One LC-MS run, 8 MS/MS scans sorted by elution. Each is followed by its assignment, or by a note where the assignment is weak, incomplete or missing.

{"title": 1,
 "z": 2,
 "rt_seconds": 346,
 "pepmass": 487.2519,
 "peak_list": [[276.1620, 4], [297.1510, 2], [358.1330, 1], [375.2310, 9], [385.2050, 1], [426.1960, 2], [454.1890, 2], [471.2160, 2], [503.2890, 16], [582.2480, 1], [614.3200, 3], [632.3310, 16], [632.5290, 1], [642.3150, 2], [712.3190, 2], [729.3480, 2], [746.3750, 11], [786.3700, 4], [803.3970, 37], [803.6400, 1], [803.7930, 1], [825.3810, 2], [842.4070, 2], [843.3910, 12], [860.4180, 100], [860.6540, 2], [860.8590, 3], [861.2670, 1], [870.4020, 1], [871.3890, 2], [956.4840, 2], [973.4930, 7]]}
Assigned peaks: 358.1330 = internal NNE, 503.2890 = y5, 614.3200 = y6-H2O, 632.3310 = y6, 729.3480 = y7-NH3, 746.3750 = y7, 825.3810 = b8-NH3, 842.4070 = b8, 843.3910 = y8-NH3, 860.4180 = y8, 973.4930 = p
Assignment: LNNEGSLNL (0.95)
PTMs: none
Calculated mass: 972.4876 Da
Bonds covered: 5 of 8

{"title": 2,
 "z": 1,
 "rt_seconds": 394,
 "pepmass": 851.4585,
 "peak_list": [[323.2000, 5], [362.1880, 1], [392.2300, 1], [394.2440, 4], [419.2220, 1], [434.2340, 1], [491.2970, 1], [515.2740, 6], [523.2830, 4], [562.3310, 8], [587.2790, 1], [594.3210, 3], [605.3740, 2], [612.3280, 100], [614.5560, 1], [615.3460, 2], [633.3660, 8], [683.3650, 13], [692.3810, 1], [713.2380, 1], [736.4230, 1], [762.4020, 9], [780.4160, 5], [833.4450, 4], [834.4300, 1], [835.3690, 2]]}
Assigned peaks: 323.2000 = internal PPK, 394.2440 = internal APPK, 434.2340 = b5, 491.2970 = internal PAPPK, 515.2740 = y5, 523.2830 = internal PPKAE, 562.3310 = b6, 594.3210 = y6-H2O, 605.3740 = a7, 612.3280 = y6, 615.3460 = b7-H2O, 633.3660 = b7, 683.3650 = y7, 762.4020 = b8, 780.4160 = y8, 833.4450 = p-H2O, 834.4300 = p-NH3
Assignment: APAPPKAEA (0.99)
PTMs: none
Calculated mass: 850.4549 Da
Bonds covered: 8 of 8

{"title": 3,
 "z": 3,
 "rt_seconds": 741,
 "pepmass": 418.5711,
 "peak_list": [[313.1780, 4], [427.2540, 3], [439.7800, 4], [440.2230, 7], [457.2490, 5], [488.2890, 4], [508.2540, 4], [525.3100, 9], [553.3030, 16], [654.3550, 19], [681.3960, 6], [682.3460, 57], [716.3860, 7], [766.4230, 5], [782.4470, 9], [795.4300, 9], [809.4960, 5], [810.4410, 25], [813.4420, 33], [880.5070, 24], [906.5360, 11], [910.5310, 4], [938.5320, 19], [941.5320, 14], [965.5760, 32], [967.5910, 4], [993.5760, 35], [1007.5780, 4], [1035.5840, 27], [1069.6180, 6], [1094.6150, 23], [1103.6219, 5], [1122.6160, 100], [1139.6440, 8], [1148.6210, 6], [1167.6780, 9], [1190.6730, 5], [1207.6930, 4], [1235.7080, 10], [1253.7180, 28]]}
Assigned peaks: 313.1780 = b3, 440.2230 = internal PGRE, 488.2890 = b9-H2O++, 553.3030 = b10-NH3++, 682.3460 = internal PGREIE, 716.3860 = y6, 795.4300 = y7-H2O, 813.4420 = y7, 880.5070 = b8, 941.5320 = y8, 965.5760 = a9, 993.5760 = b9, 1069.6180 = y9, 1094.6150 = a10, 1122.6160 = b10, 1253.7180 = p
Assignment: SPKKPGREIEL (0.90)
PTMs: none
Calculated mass: 1252.7139 Da
Bonds covered: 7 of 10

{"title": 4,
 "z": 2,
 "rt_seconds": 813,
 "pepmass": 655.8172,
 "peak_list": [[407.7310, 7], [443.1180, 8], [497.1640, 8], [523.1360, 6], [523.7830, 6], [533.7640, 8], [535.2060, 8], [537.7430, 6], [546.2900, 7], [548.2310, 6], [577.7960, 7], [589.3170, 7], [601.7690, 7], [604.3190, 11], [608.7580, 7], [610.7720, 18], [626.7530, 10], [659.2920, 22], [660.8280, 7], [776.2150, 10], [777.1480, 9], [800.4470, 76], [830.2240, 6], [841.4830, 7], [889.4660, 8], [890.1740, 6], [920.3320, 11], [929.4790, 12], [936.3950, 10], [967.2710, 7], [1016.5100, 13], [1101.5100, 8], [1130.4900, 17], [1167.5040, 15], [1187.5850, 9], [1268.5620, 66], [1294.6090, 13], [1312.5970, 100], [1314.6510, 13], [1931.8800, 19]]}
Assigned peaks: none made
Assignment: not identified

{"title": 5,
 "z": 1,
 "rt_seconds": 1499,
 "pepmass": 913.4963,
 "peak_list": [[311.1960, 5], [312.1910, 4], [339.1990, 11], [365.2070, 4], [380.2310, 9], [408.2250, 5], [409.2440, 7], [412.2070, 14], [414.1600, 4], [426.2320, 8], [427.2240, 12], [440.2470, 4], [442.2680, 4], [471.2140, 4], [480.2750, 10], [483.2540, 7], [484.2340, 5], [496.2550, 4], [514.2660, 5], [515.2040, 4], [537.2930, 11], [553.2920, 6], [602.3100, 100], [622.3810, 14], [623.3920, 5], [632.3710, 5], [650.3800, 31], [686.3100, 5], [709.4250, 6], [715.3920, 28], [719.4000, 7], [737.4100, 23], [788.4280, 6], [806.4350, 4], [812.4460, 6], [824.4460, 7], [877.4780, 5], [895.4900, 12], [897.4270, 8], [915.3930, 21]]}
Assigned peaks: 312.1910 = b3, 339.1990 = internal LPAG, 409.2440 = b4, 426.2320 = internal PAGIS, 480.2750 = b5, 537.2930 = b6, 602.3100 = y7, 622.3810 = a7, 623.3920 = a7 isotope, 632.3710 = b7-H2O, 650.3800 = b7, 709.4250 = a8, 715.3920 = y8, 719.4000 = b8-H2O, 737.4100 = b8, 806.4350 = b9-H2O, 812.4460 = y9, 824.4460 = b9, 895.4900 = p-H2O
Assignment: TPLPAGISSA (0.99)
PTMs: none
Calculated mass: 912.4916 Da
Bonds covered: 9 of 9

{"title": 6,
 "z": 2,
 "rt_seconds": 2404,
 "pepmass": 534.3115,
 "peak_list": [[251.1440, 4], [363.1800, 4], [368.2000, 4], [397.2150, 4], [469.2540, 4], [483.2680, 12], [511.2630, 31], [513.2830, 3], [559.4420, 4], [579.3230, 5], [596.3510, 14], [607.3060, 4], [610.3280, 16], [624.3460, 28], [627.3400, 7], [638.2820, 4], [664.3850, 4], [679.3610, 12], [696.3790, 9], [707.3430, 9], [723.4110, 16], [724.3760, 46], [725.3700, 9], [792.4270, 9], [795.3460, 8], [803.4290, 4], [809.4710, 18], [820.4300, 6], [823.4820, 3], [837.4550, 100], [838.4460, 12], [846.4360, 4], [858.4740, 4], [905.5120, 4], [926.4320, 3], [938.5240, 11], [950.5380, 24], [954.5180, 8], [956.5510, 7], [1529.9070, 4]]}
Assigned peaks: 251.1440 = internal HI, 469.2540 = y8-NH3++, 483.2680 = a4, 511.2630 = b4, 513.2830 = internal YHIV, 596.3510 = a5, 610.3280 = internal PYHIV, 624.3460 = b5, 723.4110 = b6, 724.3760 = internal PYHIVN, 725.3700 = internal PYHIVN isotope, 809.4710 = a7, 820.4300 = b7-NH3, 837.4550 = b7, 838.4460 = b7 isotope, 950.5380 = b8
Assignment: IPYHIVNIV (0.95)
PTMs: none
Calculated mass: 1066.6175 Da
Bonds covered: 5 of 8

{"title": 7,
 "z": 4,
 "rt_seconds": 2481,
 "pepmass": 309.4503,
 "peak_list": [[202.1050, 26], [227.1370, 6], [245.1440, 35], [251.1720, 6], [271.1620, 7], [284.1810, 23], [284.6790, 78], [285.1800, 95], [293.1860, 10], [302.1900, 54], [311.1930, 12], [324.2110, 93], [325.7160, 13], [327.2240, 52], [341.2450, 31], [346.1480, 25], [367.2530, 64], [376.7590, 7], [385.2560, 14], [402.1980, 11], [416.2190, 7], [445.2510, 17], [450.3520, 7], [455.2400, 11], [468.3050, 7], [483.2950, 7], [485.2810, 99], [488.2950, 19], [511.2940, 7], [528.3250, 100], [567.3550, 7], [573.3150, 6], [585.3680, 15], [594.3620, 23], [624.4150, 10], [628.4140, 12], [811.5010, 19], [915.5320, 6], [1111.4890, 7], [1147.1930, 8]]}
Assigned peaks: none made
Assignment: no reliable match

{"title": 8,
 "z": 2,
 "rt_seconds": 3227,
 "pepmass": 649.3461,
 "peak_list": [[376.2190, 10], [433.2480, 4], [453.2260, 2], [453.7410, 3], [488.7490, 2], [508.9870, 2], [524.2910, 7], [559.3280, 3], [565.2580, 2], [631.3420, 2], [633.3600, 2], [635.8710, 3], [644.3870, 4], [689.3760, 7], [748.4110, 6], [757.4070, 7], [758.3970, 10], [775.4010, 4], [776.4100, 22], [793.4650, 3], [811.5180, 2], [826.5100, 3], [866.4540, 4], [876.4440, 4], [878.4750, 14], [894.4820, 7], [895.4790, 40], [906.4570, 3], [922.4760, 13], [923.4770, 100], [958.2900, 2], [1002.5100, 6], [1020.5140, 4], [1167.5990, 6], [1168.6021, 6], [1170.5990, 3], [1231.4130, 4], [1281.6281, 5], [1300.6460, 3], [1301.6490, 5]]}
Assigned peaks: none made
Assignment: unidentified

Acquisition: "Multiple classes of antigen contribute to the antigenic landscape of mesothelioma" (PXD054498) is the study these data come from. Sampled organism(s): Homo sapiens. The sample: material: pleural effusion cells; clinical group: epithelioid malignant pleural mesothelioma; extract: HLA class I peptides (W6/32 immunoprecipitation). Digestion: none; peptides measured without protease treatment. Instrument = Bruker Daltonics timsTOF series.